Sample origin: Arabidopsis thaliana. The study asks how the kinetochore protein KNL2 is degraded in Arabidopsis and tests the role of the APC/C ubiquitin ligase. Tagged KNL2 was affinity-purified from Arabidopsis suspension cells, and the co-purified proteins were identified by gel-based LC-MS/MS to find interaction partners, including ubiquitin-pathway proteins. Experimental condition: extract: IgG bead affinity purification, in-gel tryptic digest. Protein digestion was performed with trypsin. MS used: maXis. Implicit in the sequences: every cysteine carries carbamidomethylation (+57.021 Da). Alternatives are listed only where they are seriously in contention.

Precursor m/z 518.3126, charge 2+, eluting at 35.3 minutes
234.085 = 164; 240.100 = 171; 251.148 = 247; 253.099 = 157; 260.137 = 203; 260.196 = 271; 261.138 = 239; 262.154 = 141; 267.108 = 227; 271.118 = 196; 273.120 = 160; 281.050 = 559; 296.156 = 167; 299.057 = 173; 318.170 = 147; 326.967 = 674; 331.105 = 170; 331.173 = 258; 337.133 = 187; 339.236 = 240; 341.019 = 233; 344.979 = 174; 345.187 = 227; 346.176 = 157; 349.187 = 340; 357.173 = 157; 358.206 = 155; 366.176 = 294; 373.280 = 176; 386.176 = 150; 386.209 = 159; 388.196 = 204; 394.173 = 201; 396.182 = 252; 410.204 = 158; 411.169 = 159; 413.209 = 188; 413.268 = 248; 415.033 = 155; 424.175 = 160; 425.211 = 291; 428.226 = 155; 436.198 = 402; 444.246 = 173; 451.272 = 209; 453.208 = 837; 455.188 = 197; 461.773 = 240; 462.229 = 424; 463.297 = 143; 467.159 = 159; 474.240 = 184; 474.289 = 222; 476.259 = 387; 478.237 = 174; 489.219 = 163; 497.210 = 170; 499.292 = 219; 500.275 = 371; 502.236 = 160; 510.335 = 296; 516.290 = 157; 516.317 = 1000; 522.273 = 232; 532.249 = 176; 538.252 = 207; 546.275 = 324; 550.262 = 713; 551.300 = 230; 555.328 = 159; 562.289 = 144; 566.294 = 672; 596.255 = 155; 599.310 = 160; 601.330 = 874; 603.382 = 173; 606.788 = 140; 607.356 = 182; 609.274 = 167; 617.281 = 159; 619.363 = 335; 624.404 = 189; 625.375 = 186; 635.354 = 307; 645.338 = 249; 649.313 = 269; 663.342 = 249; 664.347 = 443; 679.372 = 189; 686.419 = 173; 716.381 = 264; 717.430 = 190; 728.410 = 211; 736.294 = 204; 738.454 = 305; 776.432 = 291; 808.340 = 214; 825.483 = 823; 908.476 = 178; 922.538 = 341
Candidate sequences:
* IPSLDHLIK, 0.90
PTMs: none; Precursor mass error: -1.7 ppm; Intensity explained: 15%; Bond coverage: 7 of 8; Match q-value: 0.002; Precursor neutral mass: 1034.611 Da; Order not shown by the fragments: I8-K9
Assignments: y2 (260.196) | y3 (373.280) | y4 (510.335) | y5 (625.375) | y6 (738.454) | y7 (825.483) | y8 (922.538) | y8^2 (461.773) | b6 (663.342) | b7 (776.432) | y5-18 (607.356) | b6-18 (645.338) | a6 (635.354)